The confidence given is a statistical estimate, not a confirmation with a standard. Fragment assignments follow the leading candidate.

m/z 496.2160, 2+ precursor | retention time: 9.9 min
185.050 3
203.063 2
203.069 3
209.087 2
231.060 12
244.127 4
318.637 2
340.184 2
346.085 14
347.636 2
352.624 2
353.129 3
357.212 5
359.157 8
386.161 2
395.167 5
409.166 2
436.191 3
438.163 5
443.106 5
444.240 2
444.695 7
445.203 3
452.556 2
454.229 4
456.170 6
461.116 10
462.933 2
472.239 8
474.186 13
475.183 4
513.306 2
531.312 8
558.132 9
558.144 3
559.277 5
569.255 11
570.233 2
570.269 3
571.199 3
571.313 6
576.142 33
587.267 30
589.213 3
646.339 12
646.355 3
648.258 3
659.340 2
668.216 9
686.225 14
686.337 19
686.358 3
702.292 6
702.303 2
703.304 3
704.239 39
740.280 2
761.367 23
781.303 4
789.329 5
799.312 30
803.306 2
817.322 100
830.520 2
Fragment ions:
* 531.312 = y5
* 646.339 = y6 +D
* 761.367 = y7 +D
* 231.060 = b2 +DD
* 346.085 = b3 +D
* 461.116 = b4 +D
* 576.142 = b5 +D
* 704.239 = b6 +K
* 352.624 = b6^2
* 817.322 = b7 +I
* 409.166 = b7^2
* 513.306 = y5-H2O
* 443.106 = b4-H2O
* 558.132 = b5-H2O
* 686.225 = b6-H2O
* 799.312 = b7-H2O
* 203.069 = a2
* 789.329 = a7
* 244.127 = int(DK)
* 357.212 = int(DKI)
* 359.157 = int(DDK)
* 472.239 = int(DDKI)
* 474.186 = int(DDDK)
Peptide: DDDDDKIVG
Probability: 99%
Alternative assignments: n/a
Error: +3.3 ppm
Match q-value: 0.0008
Protein: trypsin (Prss3b, Q9CPN9)
Position in protein: 19-27
Observed mass: 990.417 Da
Order not shown by the fragments: V8-G9

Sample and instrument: Sample origin: Mus musculus. Conditions of this sample: material: pancreas; extract: endogenous peptide extract. Enzyme field: none; sample not digested. These spectra were measured on timsTOF HT.